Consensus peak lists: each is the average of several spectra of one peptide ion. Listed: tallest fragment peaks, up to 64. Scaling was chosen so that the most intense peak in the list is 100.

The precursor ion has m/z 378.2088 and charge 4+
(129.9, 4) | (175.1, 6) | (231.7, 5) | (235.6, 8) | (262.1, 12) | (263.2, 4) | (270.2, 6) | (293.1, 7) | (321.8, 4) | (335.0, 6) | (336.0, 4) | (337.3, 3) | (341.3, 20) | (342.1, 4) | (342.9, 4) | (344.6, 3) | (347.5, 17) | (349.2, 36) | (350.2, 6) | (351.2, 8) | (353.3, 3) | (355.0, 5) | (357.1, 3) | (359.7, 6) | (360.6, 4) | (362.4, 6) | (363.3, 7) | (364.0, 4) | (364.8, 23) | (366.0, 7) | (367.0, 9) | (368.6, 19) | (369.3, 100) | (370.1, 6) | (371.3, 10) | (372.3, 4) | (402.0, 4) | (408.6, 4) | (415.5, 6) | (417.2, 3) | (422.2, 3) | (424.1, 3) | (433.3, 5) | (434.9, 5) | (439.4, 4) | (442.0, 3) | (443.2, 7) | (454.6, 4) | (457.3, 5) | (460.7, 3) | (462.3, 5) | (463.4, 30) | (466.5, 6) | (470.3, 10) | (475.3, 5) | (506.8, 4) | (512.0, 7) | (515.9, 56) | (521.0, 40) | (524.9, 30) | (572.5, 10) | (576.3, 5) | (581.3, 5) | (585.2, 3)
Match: RLAEDGAHVVISSR [99%]
Molecular formula: C63H108N22O21
Monoisotopic mass: 1508.8059 Da
Matched intensity: 41%
Bond coverage: 7 of 13
Protein match: Dehydrogenase/reductase SDR family member 4 (Dhrs4, Q8VID1)
Location: 52-65
Taxon: Rattus norvegicus
Order taken from the database: R1-L2, G6-V10, S13-R14
Peak assignments:
  235.6 b_4^2
  262.1 y_2
  270.2 b_2
  341.3 b_3
  349.2 y_3
  350.2 y_3 M+1
  462.3 y_4
  463.4 y_9^2
  470.3 b_4
  515.9 b_10-H2O^2
  521.0 y_10^2
  524.9 b_10^2
  572.5 b_11-H2O^2

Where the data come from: The sample material stems from Rattus norvegicus. Method used for fragmentation: CID. The fragment scans are low resolution (about ±0.5 m/z).